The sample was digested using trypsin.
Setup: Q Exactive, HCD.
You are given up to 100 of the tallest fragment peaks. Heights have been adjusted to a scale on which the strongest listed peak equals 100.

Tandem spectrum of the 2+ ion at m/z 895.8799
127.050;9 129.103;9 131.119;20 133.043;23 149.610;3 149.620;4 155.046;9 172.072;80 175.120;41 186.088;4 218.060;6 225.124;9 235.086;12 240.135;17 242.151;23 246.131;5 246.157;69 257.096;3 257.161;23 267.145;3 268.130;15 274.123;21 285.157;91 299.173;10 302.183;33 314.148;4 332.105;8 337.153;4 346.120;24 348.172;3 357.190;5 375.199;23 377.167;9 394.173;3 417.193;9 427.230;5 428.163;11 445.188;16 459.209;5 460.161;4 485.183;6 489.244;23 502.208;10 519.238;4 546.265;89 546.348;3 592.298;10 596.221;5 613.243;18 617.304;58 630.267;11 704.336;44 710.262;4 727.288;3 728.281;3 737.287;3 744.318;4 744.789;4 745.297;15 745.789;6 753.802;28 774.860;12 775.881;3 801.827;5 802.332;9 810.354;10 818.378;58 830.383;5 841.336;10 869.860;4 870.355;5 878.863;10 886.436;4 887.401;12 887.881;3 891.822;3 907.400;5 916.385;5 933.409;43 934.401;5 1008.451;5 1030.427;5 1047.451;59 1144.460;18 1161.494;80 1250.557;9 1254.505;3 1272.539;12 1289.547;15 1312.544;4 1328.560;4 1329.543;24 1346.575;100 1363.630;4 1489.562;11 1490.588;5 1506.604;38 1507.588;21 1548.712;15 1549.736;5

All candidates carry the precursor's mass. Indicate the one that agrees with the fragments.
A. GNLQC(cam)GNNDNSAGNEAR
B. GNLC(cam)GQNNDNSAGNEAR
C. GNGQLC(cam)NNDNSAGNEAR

The answer is B.

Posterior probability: 0.99
Marked peaks: {"y1": 175.120, "y2": 246.157, "y3": 375.199, "y4": 489.244, "y5": 546.265, "y6": 617.304, "y7": 704.336, "y8": 818.378, "y9": 933.409, "y10": 1047.451, "y11": 1161.494, "y12": 1289.547, "y13": 1346.575, "y14": 1506.604, "y14++": 753.802, "y15++": 810.354, "b2": 172.072, "b3": 285.157, "b4": 445.188, "b5": 502.208, "b6": 630.267, "b7": 744.318, "y3-H2O": 357.190, "y9-NH3": 916.385, "y10-NH3": 1030.427, "y11-NH3": 1144.460, "y13-H2O": 1328.560, "y13-NH3": 1329.543, "y14-NH3": 1489.562, "y14-NH3++": 745.297, "y15-NH3++": 801.827, "b2-NH3": 155.046, "b3-H2O": 267.145, "b3-NH3": 268.130, "b4-NH3": 428.163, "b5-NH3": 485.183, "b6-NH3": 613.243, "b7-NH3": 727.288, "b8-NH3": 841.336, "a3": 257.161, "a4": 417.193, "int. GQ": 186.088, "int. C(cam)G": 218.060, "int. LC(cam)": 274.123, "int. C(cam)GQ": 346.120, "int. C(cam)GQN": 460.161, "C(cam) immonium": 133.043, "y15-NH3++ isotope": 802.332}